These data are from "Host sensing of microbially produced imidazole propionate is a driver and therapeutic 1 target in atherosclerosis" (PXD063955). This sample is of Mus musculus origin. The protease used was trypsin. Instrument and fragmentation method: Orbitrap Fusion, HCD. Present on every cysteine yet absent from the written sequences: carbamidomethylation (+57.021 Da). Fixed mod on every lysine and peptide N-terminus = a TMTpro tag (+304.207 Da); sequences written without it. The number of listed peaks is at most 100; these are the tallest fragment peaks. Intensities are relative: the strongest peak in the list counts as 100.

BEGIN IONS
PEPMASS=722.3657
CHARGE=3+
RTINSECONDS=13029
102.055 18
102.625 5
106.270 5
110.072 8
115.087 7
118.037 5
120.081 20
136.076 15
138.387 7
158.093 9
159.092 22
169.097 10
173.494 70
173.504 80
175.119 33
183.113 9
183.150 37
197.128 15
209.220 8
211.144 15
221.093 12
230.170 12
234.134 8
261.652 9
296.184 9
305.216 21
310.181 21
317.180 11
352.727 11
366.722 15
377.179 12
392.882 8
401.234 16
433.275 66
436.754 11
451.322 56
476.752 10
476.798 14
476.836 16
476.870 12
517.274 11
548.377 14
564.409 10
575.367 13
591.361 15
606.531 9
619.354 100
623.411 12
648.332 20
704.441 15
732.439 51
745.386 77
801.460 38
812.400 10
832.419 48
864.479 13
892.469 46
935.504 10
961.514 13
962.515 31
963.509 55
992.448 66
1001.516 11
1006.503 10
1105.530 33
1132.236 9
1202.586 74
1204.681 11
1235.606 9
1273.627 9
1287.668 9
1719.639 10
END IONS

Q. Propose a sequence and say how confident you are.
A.
- QWLCAPLCSPSAISDR: high

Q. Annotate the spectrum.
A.
158.093	y1-NH3
159.092	imm W
169.097	int AP
175.119	y1
183.150	int PL-CO
211.144	int PL
305.216	cleaved tag
377.179	y3
433.275	b1
591.361	a2
619.354	b2
648.332	y6
704.441	a3
732.439	b3
745.386	y7
832.419	y8
864.479	a4
892.469	b4
963.509	b5
992.448	y9
1105.530	y10
1202.586	y11
1273.627	y12

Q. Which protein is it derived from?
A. DNA mismatch repair protein Msh6 (Msh6, P54276), residues 773 to 788.

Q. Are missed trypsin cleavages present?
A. Zero missed sites.